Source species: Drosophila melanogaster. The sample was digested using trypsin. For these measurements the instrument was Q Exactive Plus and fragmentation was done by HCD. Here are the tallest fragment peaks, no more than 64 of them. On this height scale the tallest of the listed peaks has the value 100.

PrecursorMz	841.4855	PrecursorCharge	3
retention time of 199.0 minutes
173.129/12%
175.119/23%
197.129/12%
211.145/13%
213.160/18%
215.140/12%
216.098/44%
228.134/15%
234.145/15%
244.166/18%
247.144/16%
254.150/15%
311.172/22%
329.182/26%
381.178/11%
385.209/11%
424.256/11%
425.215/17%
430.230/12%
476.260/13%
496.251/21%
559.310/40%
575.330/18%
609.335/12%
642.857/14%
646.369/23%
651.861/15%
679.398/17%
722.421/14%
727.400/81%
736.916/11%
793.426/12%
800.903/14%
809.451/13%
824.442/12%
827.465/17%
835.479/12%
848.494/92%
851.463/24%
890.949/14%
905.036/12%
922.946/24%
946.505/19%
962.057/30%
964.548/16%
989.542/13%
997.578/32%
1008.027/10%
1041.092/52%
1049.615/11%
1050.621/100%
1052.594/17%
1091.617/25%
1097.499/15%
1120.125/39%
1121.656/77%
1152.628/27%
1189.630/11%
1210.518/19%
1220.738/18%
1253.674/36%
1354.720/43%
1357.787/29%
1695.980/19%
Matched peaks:
234.15,y2
559.31,y5
727.40,y7
1050.62,y10
1121.66,y11
1220.74,y12
1357.79,y13
679.40,y13 2+
1695.98,y17
848.49,y17 2+
905.04,y18 2+
962.06,y19 2+
997.58,y20 2+
1041.09,y21 2+
1091.62,y22 2+
1120.13,y23 2+
827.47,b9
651.86,b14 2+
736.92,b16 2+
424.26,b5-H2O
809.45,b9-H2O
642.86,b14-H2O 2+
835.48,prec-H2O 3+
211.15,int IP
228.13,int NI
329.18,int GLGT
381.18,int PAPD
476.26,int PAAVH
575.33,int PAAVHV
Candidate peptides: {"LGLGTSANIPAAVHVAPLLPAPDISK": "99%"}
Calculated mass: 2521.4268 Da | Share of listed intensity explained: 58% | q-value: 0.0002 | Protein's organism: Drosophila melanogaster | Residues the ladder does not order: L1-L3, P10-V13, P17-L19, P20-A21, P22-I24, S25-K26